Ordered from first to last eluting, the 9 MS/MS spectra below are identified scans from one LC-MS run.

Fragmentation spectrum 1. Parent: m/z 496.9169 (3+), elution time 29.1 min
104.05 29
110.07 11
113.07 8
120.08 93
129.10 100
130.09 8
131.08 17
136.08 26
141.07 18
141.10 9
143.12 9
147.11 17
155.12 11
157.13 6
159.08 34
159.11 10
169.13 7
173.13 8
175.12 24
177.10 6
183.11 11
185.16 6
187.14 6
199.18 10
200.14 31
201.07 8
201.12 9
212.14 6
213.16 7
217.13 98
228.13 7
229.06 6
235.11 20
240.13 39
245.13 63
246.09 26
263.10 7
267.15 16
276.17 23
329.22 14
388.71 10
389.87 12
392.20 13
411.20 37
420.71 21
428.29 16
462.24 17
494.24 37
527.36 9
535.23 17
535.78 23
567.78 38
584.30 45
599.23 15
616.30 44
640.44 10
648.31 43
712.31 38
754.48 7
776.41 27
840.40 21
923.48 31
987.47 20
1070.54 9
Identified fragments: 104.05 is imm. M, 120.08 is imm. F, 131.08 is a_2, 141.07 is b_2-H2O, 159.08 is b_2, 175.12 is y_1, 240.13 is b_3-H2O, 388.71 is y_6-CH4SO²⁺, 392.20 is PFF internal, 411.20 is y_9³⁺, 420.71 is y_6²⁺, 462.24 is y_7-CH4SO²⁺, 494.24 is y_7²⁺, 535.23 is y_4-CH4SO, 535.78 is y_8-CH4SO²⁺, 567.78 is y_8²⁺, 584.30 is y_9-CH4SO²⁺, 599.23 is y_4, 616.30 is y_9²⁺, 648.31 is y_5-CH4SO, 712.31 is y_5, 776.41 is y_6-CH4SO, 840.40 is y_6, 923.48 is y_7-CH4SO, 987.47 is y_7, 1070.54 is y_8-CH4SO
Top hit: ASVPFFKLM(ox)NM(diox)R - 0.90
Calculated monoisotopic mass: 1487.7265 Da; Error: +1.6 ppm; Bond coverage: 8 of 11; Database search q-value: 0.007; Order not fixed by the main ion series: A1-S2, M9-M11

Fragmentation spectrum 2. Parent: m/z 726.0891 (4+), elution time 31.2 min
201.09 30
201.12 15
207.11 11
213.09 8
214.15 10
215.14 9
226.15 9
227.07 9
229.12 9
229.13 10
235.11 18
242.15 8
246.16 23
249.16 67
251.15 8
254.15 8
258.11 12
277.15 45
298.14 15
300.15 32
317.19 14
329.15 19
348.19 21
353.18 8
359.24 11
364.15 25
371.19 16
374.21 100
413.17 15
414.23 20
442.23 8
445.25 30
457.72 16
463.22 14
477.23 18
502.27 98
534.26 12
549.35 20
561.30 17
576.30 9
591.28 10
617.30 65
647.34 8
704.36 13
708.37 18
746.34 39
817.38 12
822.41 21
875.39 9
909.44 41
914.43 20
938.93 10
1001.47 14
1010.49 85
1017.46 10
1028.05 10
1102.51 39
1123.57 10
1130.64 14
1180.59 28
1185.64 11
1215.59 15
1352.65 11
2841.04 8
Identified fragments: 201.09 is AE internal, 201.12 is EV-CO internal, 207.11 is YA-CO internal, 215.14 is IT internal, 229.12 is EV internal, 229.13 is y_2-NH3, 235.11 is YA internal, 246.16 is y_2, 249.16 is a_2, 251.15 is HI internal, 277.15 is b_2, 298.14 is PAE internal, 300.15 is AEV internal, 317.19 is y_3, 348.19 is b_3, 364.15 is YAE internal, 371.19 is AEVA internal, 374.21 is y_4, 413.17 is PAED internal, 445.25 is y_5, 457.72 is y_10²⁺, 463.22 is YAEV internal, 477.23 is b_4, 502.27 is y_6, 576.30 is b_5, 617.30 is y_7, 647.34 is b_6, 704.36 is b_7, 746.34 is y_8, 817.38 is y_9, 875.39 is y_27³⁺, 914.43 is y_10, 1001.47 is y_11, 1017.46 is y_21²⁺, 1102.51 is y_12, 1215.59 is y_13, 1352.65 is y_14
Top hit: IYAEVAGYGTSSDAYHITSPAEDGAGAAR selected as M+1 - 0.99
Calculated monoisotopic mass: 2899.3260 Da; Bond coverage: 20 of 28; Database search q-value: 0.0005; Order not fixed by the main ion series: I1-Y2, G9-Y15, A28-R29

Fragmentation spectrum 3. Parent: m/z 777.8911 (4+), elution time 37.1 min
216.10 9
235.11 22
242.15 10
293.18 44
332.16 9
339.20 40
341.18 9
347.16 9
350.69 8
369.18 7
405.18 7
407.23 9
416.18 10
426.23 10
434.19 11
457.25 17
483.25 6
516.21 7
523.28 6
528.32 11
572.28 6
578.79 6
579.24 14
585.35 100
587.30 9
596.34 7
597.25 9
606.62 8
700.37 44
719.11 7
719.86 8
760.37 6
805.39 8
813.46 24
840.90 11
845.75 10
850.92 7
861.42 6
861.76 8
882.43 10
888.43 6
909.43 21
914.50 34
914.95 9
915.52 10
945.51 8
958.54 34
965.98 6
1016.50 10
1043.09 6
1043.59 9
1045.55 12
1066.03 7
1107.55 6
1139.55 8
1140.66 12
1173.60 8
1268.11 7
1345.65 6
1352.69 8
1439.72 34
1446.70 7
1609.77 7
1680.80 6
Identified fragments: 216.10 is QS internal, 235.11 is b_2, 242.15 is IQ internal, 293.18 is y_5²⁺, 332.16 is b_3, 339.20 is PIQ internal, 350.69 is y_6²⁺, 405.18 is SGIM(ox) internal, 407.23 is y_7²⁺, 426.23 is PIQS internal, 483.25 is PIQSG internal, 523.28 is y_9²⁺, 528.32 is y_4, 578.79 is y_10-NH3²⁺, 585.35 is y_5, 587.30 is y_10²⁺, 596.34 is PIQSGI internal, 606.62 is y_16³⁺, 700.37 is y_6, 719.11 is y_26⁴⁺, 805.39 is y_14²⁺, 813.46 is y_7, 840.90 is y_15²⁺, 845.75 is y_23³⁺, 888.43 is y_24³⁺, 909.43 is y_16²⁺, 914.50 is y_8, 965.98 is y_17²⁺, 1016.50 is y_18²⁺, 1045.55 is y_9, 1066.03 is y_19²⁺, 1107.55 is y_20-CH4SO²⁺, 1139.55 is y_20²⁺, 1173.60 is y_10, 1268.11 is y_23²⁺, 1345.65 is y_12, 1446.70 is y_13, 1609.77 is y_14, 1680.80 is y_15
Top hit: YAPIQSGIM(ox)VTIHAYTGDQMTLDGPQRK selected as M+1 - 0.98
Calculated monoisotopic mass: 3106.5216 Da; Bond coverage: 20 of 27; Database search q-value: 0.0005; Order not fixed by the main ion series: Y1-A2, S6-I8, G17-D18, P25-K28

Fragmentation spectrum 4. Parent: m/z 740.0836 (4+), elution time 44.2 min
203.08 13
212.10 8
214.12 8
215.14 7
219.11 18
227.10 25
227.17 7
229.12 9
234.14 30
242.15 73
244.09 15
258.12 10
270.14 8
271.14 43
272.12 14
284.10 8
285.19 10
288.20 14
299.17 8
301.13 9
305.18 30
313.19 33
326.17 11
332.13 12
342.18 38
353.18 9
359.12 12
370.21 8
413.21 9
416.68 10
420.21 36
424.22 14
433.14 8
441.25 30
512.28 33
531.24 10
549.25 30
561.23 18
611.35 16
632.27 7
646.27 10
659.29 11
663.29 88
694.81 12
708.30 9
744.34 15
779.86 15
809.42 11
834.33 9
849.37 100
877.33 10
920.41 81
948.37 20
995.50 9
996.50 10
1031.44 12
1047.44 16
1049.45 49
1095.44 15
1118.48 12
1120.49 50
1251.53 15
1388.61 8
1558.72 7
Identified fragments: 203.08 is MA internal, 214.12 is VN internal, 219.11 is AF internal, 234.14 is y_2, 242.15 is b_3, 244.09 is NE internal, 258.12 is AW internal, 271.14 is AAQ internal, 272.12 is AEA internal, 285.19 is a_4, 299.17 is QAV internal, 301.13 is WN internal, 305.18 is y_3, 313.19 is b_4, 332.13 is MAE internal, 342.18 is AAQA internal, 359.12 is NED internal, 370.21 is VAAQ internal, 413.21 is QAVN internal, 416.68 is y_7-NH3²⁺, 420.21 is y_4, 424.22 is b_5-NH3, 433.14 is DMDA internal, 441.25 is b_5, 512.28 is b_6, 531.24 is y_5-H2O, 549.25 is y_5, 611.35 is b_7, 646.27 is y_6-NH3, 663.29 is y_6, 744.34 is b_15²⁺, 779.86 is b_16²⁺, 849.37 is y_7, 920.41 is y_8, 1031.44 is y_9-H2O, 1049.45 is y_9, 1120.49 is y_10, 1251.53 is y_11, 1558.72 is b_16
Top hit: AVAAQAVNSDAKDMDAFMAEAWNEDASK selected as M+1 - 0.99
Calculated monoisotopic mass: 2955.3015 Da; Bond coverage: 17 of 27; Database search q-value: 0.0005; Order not fixed by the main ion series: A1-A3, N8-D15, S27-K28

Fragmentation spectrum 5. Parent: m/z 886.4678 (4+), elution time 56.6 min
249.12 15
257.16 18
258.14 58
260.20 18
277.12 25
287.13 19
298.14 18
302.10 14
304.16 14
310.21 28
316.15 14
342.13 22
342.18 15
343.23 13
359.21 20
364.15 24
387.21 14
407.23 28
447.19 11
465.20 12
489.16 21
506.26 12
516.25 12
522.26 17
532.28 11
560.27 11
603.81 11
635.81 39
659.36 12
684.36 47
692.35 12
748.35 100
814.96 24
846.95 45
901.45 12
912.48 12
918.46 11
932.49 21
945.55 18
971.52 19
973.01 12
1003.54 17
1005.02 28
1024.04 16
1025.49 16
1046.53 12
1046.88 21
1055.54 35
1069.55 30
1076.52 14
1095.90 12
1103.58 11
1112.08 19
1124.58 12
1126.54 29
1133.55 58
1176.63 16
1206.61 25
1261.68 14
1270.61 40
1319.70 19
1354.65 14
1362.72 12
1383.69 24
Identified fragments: 249.12 is FE-CO internal, 257.16 is QK internal, 258.14 is b_3, 260.20 is y_2, 277.12 is FE internal, 287.13 is TGQ internal, 298.14 is LDS-H2O internal, 310.21 is PLV internal, 316.15 is LDS internal, 342.13 is PED internal, 342.18 is MPL internal, 343.23 is y_3-CH4SO, 364.15 is SFE internal, 387.21 is b_4-H2O, 407.23 is y_3, 465.20 is SFET internal, 489.16 is PEDM(ox) internal, 516.25 is b_5-H2O, 522.26 is y_4, 603.81 is y_12-CH4SO²⁺, 635.81 is y_12²⁺, 684.36 is y_6-CH4SO, 692.35 is y_13²⁺, 748.35 is y_6, 814.96 is y_16-CH4SO²⁺, 846.95 is y_16²⁺, 912.48 is y_17²⁺, 918.46 is y_8, 973.01 is y_19-CH4SO²⁺, 1003.54 is y_28³⁺, 1005.02 is y_19²⁺, 1055.54 is y_20²⁺, 1069.55 is y_11-CH4SO, 1112.08 is y_21²⁺, 1124.58 is y_31³⁺, 1133.55 is y_11, 1206.61 is y_12-CH4SO, 1270.61 is y_12, 1319.70 is b_12, 1383.69 is y_13
Top hit: GLSFETLDSIQKLTGQMPLVLHGGTGIPEDM(ox)IK selected as M+1 - 0.98
Calculated monoisotopic mass: 3540.8208 Da; Bond coverage: 16 of 32; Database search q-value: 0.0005; Order not fixed by the main ion series: G1-L2, F4-E5, T6-K12, G15-Q16, P18-V20, G23-T25, G26-I27, P28-E29, I32-K33

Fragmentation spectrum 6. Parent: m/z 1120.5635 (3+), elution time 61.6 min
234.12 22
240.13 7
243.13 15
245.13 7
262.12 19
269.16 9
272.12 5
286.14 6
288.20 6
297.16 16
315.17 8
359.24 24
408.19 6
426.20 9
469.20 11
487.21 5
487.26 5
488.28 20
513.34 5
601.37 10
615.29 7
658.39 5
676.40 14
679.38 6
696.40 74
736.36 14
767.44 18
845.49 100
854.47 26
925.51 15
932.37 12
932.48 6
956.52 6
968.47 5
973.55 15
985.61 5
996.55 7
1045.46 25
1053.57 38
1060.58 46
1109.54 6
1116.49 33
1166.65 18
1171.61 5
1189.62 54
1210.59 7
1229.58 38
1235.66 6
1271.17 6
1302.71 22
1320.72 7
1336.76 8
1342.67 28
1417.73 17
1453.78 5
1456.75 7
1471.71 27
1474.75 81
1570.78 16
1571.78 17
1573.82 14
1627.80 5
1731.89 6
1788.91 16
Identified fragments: 234.12 is a_2, 243.13 is IE internal, 245.13 is PF internal, 262.12 is b_2, 272.12 is VGD internal, 286.14 is EVG internal, 288.20 is y_2, 315.17 is VGGT internal, 359.24 is y_3, 487.26 is PFLE internal, 488.28 is y_4, 601.37 is y_5, 615.29 is b_11²⁺, 736.36 is b_13²⁺, 845.49 is y_7, 932.37 is b_8, 956.52 is y_8-NH3, 973.55 is y_8, 1045.46 is b_9, 1060.58 is y_9, 1116.49 is b_10, 1171.61 is y_10-H2O, 1189.62 is y_10, 1229.58 is b_11, 1302.71 is y_11, 1342.67 is b_12, 1417.73 is y_12, 1456.75 is y_13-H2O, 1471.71 is b_13, 1474.75 is y_13, 1570.78 is b_14, 1571.78 is b_14 isotope, 1573.82 is y_14, 1627.80 is b_15, 1731.89 is y_16, 1788.91 is y_17
Top hit: NFTSDETHIAIIEVGGTVGDIESQPFLEAIR selected as M+1 - 0.99
Calculated monoisotopic mass: 3357.6729 Da; Bond coverage: 21 of 30; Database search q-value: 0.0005; Order not fixed by the main ion series: N1-F2, T3-H8, G16-T17, P25-F26, I30-R31

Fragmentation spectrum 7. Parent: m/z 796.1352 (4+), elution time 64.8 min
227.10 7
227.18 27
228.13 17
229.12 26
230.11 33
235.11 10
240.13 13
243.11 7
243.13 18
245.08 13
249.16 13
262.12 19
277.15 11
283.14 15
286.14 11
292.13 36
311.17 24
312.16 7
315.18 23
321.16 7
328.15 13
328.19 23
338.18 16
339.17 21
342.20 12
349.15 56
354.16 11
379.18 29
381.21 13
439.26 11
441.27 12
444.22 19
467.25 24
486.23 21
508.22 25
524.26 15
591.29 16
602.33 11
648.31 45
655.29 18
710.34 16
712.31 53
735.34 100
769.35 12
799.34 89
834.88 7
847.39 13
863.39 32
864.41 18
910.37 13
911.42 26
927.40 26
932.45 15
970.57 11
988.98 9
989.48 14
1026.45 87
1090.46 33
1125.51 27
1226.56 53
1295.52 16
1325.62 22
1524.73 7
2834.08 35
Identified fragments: 292.13 is SGF internal, 315.18 is y_3-CH4SO, 321.16 is a_3, 328.15 is y_5²⁺, 328.19 is IVD internal, 342.20 is DLI internal, 349.15 is b_3, 379.18 is y_3, 441.27 is LIVD internal, 444.22 is y_4-CH4SO, 508.22 is y_4, 591.29 is y_5-CH4SO, 648.31 is y_6-CH4SO, 655.29 is y_5, 712.31 is y_6, 735.34 is y_7-CH4SO, 799.34 is y_7, 910.37 is y_8-NH3, 927.40 is y_8, 932.45 is b_15²⁺, 988.98 is b_16²⁺, 989.48 is b_16²⁺ isotope, 1090.46 is y_9, 1295.52 is b_10, 1524.73 is y_25-NH3²⁺
Top hit: NAYFEC(cam)IHEMKLIVDLIYQSGFEGM(ox)R selected as M+2 - 0.90
Calculated monoisotopic mass: 3178.4926 Da; Bond coverage: 11 of 25; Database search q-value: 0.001; Order not fixed by the main ion series: N1-Y3, F4-M10, K11-D15, G24-R26

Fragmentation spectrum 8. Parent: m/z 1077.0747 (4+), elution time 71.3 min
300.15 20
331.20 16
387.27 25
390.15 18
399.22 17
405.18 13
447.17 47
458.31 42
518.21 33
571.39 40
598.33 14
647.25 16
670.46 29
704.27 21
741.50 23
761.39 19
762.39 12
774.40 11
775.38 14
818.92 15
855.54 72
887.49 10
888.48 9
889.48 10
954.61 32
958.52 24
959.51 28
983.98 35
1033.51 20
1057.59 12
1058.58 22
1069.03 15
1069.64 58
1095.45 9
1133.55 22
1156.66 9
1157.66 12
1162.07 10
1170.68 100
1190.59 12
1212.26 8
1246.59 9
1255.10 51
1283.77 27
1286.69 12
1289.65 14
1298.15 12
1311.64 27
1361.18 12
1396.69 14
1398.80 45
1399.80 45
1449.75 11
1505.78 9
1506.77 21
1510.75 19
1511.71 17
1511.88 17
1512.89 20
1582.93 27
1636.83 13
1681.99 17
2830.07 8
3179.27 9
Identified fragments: 300.15 is VAE internal, 387.27 is y_3, 399.22 is EGIV internal, 458.31 is y_4, 571.39 is y_5, 598.33 is b_5, 670.46 is y_6, 741.50 is y_7, 761.39 is b_6, 818.92 is b_14²⁺, 855.54 is y_8, 889.48 is b_7, 954.61 is y_9, 983.98 is b_17²⁺, 1033.51 is b_18²⁺, 1069.03 is b_19²⁺, 1069.64 is y_10, 1133.55 is b_20²⁺, 1162.07 is b_21²⁺, 1170.68 is y_11, 1190.59 is b_10, 1255.10 is b_23²⁺, 1283.77 is y_12, 1289.65 is b_11, 1311.64 is b_24²⁺, 1361.18 is b_25²⁺, 1396.69 is b_26²⁺, 1398.80 is y_13, 1399.80 is y_13 isotope, 1510.75 is b_28²⁺, 1511.88 is y_14, 1512.89 is y_14 isotope, 1582.93 is y_15, 1636.83 is b_14, 1681.99 is y_16
Top hit: AIRQEYKGEDVSFINTDVAEGEGIVALDITDVNAVLALVR selected as M+2 - 0.99
Calculated monoisotopic mass: 4302.2383 Da; Bond coverage: 26 of 39; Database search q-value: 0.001; Order not fixed by the main ion series: A1-E5, G8-D10, S12-I14, N15-D17, E22-G23, L38-R40

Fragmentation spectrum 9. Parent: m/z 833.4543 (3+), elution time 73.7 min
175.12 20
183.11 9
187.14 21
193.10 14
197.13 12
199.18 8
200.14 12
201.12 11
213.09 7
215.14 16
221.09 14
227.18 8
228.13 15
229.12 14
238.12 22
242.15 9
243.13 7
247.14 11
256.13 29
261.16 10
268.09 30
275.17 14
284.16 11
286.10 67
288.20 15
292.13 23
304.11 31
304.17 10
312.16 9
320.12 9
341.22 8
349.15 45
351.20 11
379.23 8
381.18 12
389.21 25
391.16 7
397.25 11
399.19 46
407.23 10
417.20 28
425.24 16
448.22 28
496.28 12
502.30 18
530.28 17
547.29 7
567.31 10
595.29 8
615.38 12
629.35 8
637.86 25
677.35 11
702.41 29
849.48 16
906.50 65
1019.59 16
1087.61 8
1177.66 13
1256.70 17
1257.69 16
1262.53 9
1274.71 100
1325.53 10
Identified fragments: 187.14 is TI-CO internal, 193.10 is GY-CO internal, 197.13 is VP internal, 199.18 is IL-CO internal, 200.14 is y_2-H2O, 201.12 is y_2-NH3, 215.14 is TI internal, 221.09 is GY internal, 227.18 is IL internal, 228.13 is QV internal, 238.12 is PGT-H2O internal, 247.14 is FV internal, 256.13 is PGT internal, 261.16 is LF internal, 275.17 is y_3, 286.10 is b_3-H2O, 292.13 is YQ internal, 304.11 is b_3, 304.17 is FVG internal, 341.22 is LLN internal, 349.15 is GYQ internal, 389.21 is y_4, 399.19 is b_4-H2O, 417.20 is b_4, 425.24 is y_8²⁺, 448.22 is VGYQ internal, 502.30 is y_5, 530.28 is b_5, 615.38 is y_6, 637.86 is y_13²⁺, 677.35 is b_6, 702.41 is y_7, 849.48 is y_8, 906.50 is y_9, 1019.59 is y_10, 1177.66 is y_12, 1256.70 is y_13-H2O, 1257.69 is y_13-NH3, 1274.71 is y_13
Top hit: DSTILFVGYQVPGTLGFSLLNGAK selected as M+1 - 0.98
Calculated monoisotopic mass: 2496.3264 Da; Bond coverage: 14 of 23; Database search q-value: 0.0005; Order not fixed by the main ion series: D1-T3, V7-V11, G13-T14, G22-K24

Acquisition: The material is from Roseburia intestinalis L1-82. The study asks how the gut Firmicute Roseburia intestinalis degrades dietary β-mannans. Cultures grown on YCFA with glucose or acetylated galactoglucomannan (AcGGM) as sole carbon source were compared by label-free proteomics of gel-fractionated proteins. Sample conditions: strain: L1-82; genome: PRJNA30005; medium: YCFA with 0.5% glucose; time: mid-exponential phase. The protein sample was treated with trypsin for digestion. Peptides were fragmented with HCD and the spectra were recorded on Q Exactive.